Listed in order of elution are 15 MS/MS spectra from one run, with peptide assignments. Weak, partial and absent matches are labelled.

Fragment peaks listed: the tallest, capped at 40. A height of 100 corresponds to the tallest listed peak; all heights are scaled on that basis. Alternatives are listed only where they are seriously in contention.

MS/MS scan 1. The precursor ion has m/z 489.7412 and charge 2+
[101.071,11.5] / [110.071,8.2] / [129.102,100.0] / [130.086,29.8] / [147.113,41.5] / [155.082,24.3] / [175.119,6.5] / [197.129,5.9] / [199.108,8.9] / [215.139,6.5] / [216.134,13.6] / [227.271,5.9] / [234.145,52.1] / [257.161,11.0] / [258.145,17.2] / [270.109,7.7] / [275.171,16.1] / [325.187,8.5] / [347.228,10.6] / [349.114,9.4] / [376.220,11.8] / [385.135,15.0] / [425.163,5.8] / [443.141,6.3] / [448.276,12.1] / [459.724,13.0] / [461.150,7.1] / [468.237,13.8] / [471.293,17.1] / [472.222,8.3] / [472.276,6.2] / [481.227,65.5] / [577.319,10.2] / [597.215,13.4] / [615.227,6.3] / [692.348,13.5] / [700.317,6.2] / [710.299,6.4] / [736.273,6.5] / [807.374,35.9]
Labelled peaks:
129.102  y1-H2O+
481.227  p-NH3++
234.145  y2+
147.113  y1+
807.374  y7+
130.086  y1-NH3+
385.135  b3-NH3+
216.134  y2-H2O+
692.348  y6+
448.276  y4+
347.228  y3+
577.319  y5+
270.109  b2-NH3+
461.150  internal DDET
215.139  internal TL
615.227  b5-NH3+
197.129  internal TL-H2O
Hits:
* (carb)-KDDETLSK | 90%
Precursor error: +1.3 ppm
Backbone bonds with an ion: 7 of 7
Measured neutral mass: 977.468 Da

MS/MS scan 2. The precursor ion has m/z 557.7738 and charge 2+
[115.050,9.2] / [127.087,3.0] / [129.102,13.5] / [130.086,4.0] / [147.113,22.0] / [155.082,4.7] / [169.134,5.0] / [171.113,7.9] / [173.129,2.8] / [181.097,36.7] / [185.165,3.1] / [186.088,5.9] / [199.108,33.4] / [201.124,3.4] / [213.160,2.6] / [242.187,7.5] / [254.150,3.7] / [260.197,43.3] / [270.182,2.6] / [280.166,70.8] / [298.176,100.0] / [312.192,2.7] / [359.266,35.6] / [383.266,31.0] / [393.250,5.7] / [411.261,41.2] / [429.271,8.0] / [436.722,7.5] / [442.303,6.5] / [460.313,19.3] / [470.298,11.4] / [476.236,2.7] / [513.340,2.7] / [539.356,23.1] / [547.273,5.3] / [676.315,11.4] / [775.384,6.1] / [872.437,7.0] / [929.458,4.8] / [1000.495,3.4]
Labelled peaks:
436.722  y7++
872.437  y7+
775.384  y6+
1000.495  y8+
Hits:
* NQPAWQQRS | 60%
Measured neutral mass: 1113.533 Da

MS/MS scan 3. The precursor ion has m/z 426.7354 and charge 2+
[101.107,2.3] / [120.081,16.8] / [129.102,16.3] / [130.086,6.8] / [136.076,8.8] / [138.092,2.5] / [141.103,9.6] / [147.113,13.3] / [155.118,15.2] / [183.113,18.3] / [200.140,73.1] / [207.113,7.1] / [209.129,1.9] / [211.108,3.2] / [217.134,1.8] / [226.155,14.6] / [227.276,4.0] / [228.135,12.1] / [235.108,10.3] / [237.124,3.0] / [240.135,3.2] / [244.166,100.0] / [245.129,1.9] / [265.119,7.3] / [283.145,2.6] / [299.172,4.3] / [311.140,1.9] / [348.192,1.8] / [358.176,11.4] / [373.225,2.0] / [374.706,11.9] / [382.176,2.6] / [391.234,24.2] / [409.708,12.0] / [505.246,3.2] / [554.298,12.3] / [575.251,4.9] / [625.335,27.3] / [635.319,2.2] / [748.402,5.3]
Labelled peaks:
244.166  y2+
200.140  a2+
625.335  y5+
391.234  y3+
120.081  immonium F
129.102  y1-H2O+
226.155  y2-H2O+
147.113  y1+
554.298  y4+
228.135  b2+
235.108  internal AY
136.076  immonium Y
207.113  internal AY-CO
130.086  y1-NH3+
299.172  b3+
211.108  b2-NH3+
283.145  internal YF-CO
382.176  internal AYF
101.107  immonium K
373.225  y3-H2O+
311.140  internal YF
245.129  internal FP
348.192  internal LAY
217.134  internal FP-CO
Hits:
* NLAYFPK | 99%
Precursor error: +2.5 ppm
Backbone bonds with an ion: 5 of 6
Measured neutral mass: 851.456 Da

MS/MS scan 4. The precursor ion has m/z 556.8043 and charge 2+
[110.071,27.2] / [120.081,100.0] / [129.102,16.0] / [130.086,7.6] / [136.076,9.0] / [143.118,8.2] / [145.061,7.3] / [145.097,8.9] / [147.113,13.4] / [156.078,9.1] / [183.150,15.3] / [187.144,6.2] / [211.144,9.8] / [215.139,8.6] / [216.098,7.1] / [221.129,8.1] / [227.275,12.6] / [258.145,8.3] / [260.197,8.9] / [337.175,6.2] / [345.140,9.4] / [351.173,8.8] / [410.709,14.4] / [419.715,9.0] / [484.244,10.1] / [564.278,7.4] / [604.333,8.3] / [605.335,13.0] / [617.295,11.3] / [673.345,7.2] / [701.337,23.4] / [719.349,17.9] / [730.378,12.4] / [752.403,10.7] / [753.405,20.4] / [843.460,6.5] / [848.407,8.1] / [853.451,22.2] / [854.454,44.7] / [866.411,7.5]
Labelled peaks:
129.102  y1-H2O+
147.113  y1+
730.378  y6+
617.295  y5+
136.076  immonium Y
145.097  a2+
130.086  y1-NH3+
843.460  y7+
Hits:
* TAPLIGYYSK | 90%
Precursor error: +2.4 ppm
Backbone bonds with an ion: 4 of 9
Measured neutral mass: 1111.594 Da

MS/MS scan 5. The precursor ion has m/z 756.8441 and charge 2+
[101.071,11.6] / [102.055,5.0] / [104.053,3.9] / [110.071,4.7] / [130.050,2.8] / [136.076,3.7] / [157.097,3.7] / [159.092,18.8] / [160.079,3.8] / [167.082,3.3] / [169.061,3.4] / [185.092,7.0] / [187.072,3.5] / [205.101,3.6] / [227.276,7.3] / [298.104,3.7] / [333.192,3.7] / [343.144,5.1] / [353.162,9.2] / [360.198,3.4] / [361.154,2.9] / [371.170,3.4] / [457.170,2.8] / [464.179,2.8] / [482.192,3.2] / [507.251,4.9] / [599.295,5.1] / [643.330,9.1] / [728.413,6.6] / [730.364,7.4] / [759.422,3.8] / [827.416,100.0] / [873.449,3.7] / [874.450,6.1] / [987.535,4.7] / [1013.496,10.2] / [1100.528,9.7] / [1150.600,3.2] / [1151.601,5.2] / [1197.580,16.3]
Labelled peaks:
827.416  y8+
159.092  immonium W
1197.580  y11+
1013.496  y9+
1100.528  y10+
353.162  internal PSW-H2O
643.330  y6+
730.364  y7+
185.092  internal PS
599.295  y11++
102.055  a1+
507.251  y9++
298.104  b3-H2O+
157.097  internal PS-CO
187.072  b2+
371.170  internal PSW
169.061  b2-H2O+
360.198  y4+
167.082  internal PS-H2O
482.192  b5-H2O+
Hits:
* EGEPSWPSPWGAGR | 90%
Precursor error: -3.8 ppm
Backbone bonds with an ion: 8 of 13
Measured neutral mass: 1511.674 Da

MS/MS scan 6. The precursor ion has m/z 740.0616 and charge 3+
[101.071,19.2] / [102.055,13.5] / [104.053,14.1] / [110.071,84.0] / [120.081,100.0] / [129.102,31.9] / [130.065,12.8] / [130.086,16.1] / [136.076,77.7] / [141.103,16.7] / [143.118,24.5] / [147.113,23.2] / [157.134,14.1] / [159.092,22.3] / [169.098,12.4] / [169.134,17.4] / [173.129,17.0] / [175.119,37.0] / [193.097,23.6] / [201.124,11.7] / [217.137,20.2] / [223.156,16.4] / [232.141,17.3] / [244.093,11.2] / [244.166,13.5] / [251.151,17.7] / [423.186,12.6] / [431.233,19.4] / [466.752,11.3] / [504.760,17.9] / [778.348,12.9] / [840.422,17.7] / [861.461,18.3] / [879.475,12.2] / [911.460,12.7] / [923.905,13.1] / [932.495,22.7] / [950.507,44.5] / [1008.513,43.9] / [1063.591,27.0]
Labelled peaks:
120.081  immonium F
110.071  immonium H
950.507  b11+
1008.513  y11+
1063.591  b12+
932.495  b11-H2O+
431.233  b10-H2O++
861.461  b20++
504.760  y11++
251.151  internal HL
840.422  y9+
141.103  internal PA-CO
223.156  internal HL-CO
157.134  a2+
102.055  immonium E
911.460  y10+
169.098  internal PA
879.475  b10+
466.752  b11-H2O++
Hits:
* AIAHLGGSATAIFPAGGATGEHLV | 90%
Precursor error: +3.9 ppm
Backbone bonds with an ion: 7 of 23
Measured neutral mass: 2217.163 Da

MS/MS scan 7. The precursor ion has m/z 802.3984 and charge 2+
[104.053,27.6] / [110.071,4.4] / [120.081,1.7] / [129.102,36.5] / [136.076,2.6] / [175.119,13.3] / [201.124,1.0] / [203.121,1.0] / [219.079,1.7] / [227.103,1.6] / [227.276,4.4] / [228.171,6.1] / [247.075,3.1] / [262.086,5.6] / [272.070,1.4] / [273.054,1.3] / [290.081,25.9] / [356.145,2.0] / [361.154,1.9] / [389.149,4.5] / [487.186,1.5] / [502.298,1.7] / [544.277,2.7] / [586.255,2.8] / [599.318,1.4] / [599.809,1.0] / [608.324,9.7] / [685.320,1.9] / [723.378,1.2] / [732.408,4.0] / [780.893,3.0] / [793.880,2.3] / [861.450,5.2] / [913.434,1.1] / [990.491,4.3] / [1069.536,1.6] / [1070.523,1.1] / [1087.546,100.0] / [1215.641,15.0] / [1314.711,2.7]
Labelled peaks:
1087.546  y9+
104.053  immonium M
290.081  b2+
1215.641  y10+
175.119  y1+
608.324  y10++
228.171  internal VK
262.086  a2+
861.450  y7+
389.149  b3+
990.491  y8+
732.408  y6+
586.255  internal PEEMV
544.277  y9++
1314.711  y11+
793.880  p-NH3++
356.145  internal PEE
361.154  a3+
685.320  internal PEEMVV
502.298  y4+
1069.536  y9-H2O+
227.103  internal PE
487.186  internal PEEM
599.318  y10-H2O++
272.070  b2-H2O+
723.378  y12++
1070.523  y9-NH3+
599.809  y10-NH3++
Hits:
* (carb)-DMVKPEEMVVLDR | 85%
Precursor error: +4.8 ppm
Backbone bonds with an ion: 9 of 12
Measured neutral mass: 1602.782 Da

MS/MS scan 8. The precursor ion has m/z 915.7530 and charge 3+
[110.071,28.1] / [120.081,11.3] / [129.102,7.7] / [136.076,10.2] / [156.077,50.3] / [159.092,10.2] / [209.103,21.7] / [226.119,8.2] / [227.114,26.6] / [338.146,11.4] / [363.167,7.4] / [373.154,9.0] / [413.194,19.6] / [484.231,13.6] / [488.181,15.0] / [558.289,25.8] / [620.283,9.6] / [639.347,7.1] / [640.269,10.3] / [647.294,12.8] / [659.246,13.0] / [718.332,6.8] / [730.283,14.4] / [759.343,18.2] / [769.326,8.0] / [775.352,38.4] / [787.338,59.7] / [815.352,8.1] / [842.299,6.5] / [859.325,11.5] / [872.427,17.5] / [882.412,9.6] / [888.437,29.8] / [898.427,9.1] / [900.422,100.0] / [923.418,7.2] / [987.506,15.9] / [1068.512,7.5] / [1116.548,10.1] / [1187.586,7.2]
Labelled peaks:
900.422  b9+
787.338  b8+
156.077  y1+
775.352  y7+
888.437  y8+
110.071  immonium H
227.114  y2+
209.103  b2+
413.194  y3+
759.343  a8+
872.427  a9+
987.506  y9+
488.181  internal PAGM(ox)D
484.231  y4+
647.294  y5+
338.146  b3+
120.081  immonium F
640.269  b7+
136.076  immonium Y
159.092  immonium W
1116.548  y10+
882.412  b9-H2O+
373.154  internal PAGM(ox)
226.119  internal PAG
815.352  b17++
769.326  b8-H2O+
1068.512  b11+
363.167  internal GAYA
1187.586  y11+
923.418  y18++
718.332  y6+
Hits:
* AHEGSTGFIPAGM(ox)DGNAEVIGAYAWAH | 99%
Precursor error: +3.0 ppm
Backbone bonds with an ion: 17 of 26
Measured neutral mass: 2744.237 Da

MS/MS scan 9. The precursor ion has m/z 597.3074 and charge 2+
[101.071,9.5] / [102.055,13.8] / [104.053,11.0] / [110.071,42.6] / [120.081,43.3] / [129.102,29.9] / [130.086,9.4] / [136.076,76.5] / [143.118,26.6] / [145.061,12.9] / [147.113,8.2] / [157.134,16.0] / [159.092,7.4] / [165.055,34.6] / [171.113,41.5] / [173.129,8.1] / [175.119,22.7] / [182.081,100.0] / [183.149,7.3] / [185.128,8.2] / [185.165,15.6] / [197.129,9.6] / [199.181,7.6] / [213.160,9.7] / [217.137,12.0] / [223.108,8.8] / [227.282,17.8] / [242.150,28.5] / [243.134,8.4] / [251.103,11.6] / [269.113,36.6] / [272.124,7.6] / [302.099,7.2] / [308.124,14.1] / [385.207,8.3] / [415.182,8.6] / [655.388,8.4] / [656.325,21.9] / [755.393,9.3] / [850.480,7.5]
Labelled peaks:
182.081  y1+
136.076  immonium Y
171.113  b2+
269.113  y2+
242.150  b3+
143.118  a2+
656.325  b7+
157.134  internal AL-CO
185.165  internal VL-CO
308.124  y3-H2O+
102.055  immonium E
145.061  internal GS
251.103  y2-H2O+
213.160  internal VL
755.393  b8+
415.182  internal LEGD
243.134  internal LE
385.207  internal AALE
185.128  internal AL
272.124  internal GDV
302.099  internal EGD
Hits:
* VAALEGDVLGSY | 99%
Precursor error: +2.2 ppm
Backbone bonds with an ion: 6 of 11
Measured neutral mass: 1192.600 Da

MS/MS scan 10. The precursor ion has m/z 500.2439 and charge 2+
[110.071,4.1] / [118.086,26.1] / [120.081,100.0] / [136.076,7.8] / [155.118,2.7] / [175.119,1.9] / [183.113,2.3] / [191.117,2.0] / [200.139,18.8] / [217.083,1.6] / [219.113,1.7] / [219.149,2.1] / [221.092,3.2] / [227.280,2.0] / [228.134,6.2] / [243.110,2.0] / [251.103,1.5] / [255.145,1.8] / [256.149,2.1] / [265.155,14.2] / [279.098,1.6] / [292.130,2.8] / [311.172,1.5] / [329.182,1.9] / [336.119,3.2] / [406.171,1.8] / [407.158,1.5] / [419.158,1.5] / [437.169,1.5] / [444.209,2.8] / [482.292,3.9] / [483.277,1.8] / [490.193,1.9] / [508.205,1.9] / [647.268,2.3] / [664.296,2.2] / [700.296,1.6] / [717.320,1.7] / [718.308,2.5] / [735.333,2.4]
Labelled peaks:
120.081  immonium F
118.086  y1+
200.139  a2+
265.155  y2+
136.076  immonium Y
228.134  b2+
221.092  internal YG
336.119  internal DYG
444.209  b4+
292.130  internal YGA
718.308  b7-NH3+
735.333  b7+
647.268  b6-NH3+
664.296  b6+
191.117  internal AF-CO
329.182  b3+
219.113  internal AF
717.320  b7-H2O+
217.083  internal TD
279.098  internal DY
311.172  b3-H2O+
251.103  internal DY-CO
437.169  internal TDYG
407.158  internal DYGA
Hits:
* NLTDYGAFV | 99%
Precursor error: +2.3 ppm
Backbone bonds with an ion: 6 of 8
Measured neutral mass: 998.473 Da

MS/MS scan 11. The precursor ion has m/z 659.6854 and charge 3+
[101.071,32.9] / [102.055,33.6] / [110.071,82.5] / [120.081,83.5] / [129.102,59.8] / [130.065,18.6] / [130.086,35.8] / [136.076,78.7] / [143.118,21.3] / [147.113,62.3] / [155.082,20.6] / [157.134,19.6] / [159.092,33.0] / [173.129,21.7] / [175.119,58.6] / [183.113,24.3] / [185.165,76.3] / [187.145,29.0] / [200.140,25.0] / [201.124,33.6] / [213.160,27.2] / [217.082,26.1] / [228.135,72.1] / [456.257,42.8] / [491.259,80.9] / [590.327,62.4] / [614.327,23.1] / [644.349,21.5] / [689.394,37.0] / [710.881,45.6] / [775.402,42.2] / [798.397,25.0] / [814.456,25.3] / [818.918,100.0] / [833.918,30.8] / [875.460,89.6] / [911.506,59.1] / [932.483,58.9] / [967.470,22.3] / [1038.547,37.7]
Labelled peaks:
818.918  y15++
875.460  y16++
228.135  b2+
911.506  y8+
932.483  y17++
175.119  y1+
456.257  y8++
775.402  y14++
101.071  immonium Q
814.456  y7+
200.140  a2+
967.470  b9+
644.349  y5+
Hits:
* INLSESLTSVPGLQVQNR, carrying a sodium ion in place of a proton (+21.982 Da) at an undetermined site | 90%
Measured neutral mass: 1976.034 Da

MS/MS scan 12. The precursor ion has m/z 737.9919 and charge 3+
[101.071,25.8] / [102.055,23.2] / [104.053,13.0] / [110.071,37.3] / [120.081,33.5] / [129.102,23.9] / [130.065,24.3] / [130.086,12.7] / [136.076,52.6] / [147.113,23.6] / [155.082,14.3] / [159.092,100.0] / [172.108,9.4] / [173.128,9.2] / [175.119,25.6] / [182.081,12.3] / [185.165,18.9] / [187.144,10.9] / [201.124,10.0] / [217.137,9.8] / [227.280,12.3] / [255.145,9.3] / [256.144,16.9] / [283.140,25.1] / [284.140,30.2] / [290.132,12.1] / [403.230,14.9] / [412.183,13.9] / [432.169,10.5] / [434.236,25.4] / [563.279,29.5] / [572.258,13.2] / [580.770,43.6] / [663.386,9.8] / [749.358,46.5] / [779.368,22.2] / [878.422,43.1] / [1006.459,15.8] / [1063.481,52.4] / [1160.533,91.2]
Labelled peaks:
159.092  immonium W
1160.533  y10+
136.076  immonium Y
1063.481  y9+
749.358  y6+
580.770  y10++
284.140  internal PW
563.279  y5+
101.071  immonium Q
175.119  y1+
434.236  y4+
283.140  internal PGQ
102.055  immonium E
256.144  internal PW-CO
1006.459  y8+
155.082  internal PG
412.183  internal PGQE
572.258  y10-NH3++
104.053  immonium M
290.132  a2+
432.169  b3+
Hits:
* WMNYSSPWPGQEWETASR | 90%
Precursor error: +2.7 ppm
Backbone bonds with an ion: 8 of 17
Measured neutral mass: 2210.954 Da

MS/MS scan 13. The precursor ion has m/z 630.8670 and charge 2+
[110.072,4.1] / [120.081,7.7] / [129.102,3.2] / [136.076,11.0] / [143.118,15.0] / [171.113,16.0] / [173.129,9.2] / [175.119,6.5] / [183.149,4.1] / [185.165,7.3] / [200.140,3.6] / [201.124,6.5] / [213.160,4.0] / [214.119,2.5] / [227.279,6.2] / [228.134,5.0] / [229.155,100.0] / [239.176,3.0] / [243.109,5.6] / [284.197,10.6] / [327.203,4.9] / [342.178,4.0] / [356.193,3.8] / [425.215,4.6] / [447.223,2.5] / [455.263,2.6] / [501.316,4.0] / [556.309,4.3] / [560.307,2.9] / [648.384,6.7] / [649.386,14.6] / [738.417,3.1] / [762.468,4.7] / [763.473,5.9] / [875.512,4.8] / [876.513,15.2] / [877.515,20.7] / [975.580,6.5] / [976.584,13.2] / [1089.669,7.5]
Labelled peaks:
229.155  y2+
136.076  immonium Y
173.129  a2+
201.124  b2+
327.203  internal VIN
556.309  b5+
342.178  internal NQV
356.193  internal INQ
738.417  b7-H2O+
455.263  internal VINQ
Hits:
* TVINQVTYLPI | 55%
Measured neutral mass: 1259.719 Da

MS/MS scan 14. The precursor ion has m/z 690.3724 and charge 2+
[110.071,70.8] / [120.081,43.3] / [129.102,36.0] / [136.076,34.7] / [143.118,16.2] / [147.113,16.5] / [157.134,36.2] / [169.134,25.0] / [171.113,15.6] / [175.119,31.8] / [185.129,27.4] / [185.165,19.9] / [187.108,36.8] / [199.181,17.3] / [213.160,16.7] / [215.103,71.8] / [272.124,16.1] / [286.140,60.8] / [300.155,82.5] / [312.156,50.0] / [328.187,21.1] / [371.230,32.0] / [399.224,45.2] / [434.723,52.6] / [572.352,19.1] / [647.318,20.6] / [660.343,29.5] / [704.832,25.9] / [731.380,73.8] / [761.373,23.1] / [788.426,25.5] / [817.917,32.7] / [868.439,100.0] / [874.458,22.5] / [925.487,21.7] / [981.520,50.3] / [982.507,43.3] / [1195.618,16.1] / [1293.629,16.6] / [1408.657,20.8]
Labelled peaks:
868.439  y9+
300.155  b3+
731.380  y8+
215.103  internal DV
110.071  immonium H
434.723  y9++
981.520  y10+
399.224  b4+
187.108  internal VS
157.134  a2+
371.230  a4+
175.119  y1+
660.343  y7+
185.129  b2+
328.187  internal IDV
185.165  internal VI-CO
213.160  internal VI
1195.618  y12+
Hits:
* AIDVIHAQVSGGGR | 99%
Precursor error: -1.1 ppm
Backbone bonds with an ion: 7 of 13
Measured neutral mass: 1378.730 Da

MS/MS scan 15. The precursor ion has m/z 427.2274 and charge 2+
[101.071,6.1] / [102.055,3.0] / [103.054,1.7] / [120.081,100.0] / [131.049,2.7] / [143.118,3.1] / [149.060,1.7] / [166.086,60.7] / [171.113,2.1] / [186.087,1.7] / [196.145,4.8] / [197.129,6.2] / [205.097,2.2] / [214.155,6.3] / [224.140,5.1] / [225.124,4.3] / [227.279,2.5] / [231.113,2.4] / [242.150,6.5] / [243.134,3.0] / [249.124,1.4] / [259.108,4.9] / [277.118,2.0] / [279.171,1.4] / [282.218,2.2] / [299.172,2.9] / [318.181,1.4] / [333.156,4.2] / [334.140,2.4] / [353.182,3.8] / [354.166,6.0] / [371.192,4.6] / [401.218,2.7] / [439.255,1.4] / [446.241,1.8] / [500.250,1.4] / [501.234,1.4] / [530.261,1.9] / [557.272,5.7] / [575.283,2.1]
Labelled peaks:
120.081  immonium F
166.086  y1+
242.150  b2+
214.155  a2+
101.071  a1+
354.166  b3-NH3+
557.272  b5-H2O+
224.140  b2-H2O+
259.108  internal EF-H2O
371.192  b3+
225.124  b2-NH3+
353.182  b3-H2O+
143.118  internal GL-CO
243.134  internal LE
102.055  immonium E
334.140  internal EFG
205.097  internal FG
575.283  b5+
171.113  internal GL
277.118  internal EF
318.181  y3-H2O+
500.250  b4-H2O+
279.171  y2+
501.234  b4-NH3+
249.124  internal EF-CO
Hits:
* QLEFGLF | 95%
Precursor error: +2.4 ppm
Backbone bonds with an ion: 4 of 6
Measured neutral mass: 852.440 Da

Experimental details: Protease used: trypsin. Tandem mass spectra were obtained by HCD.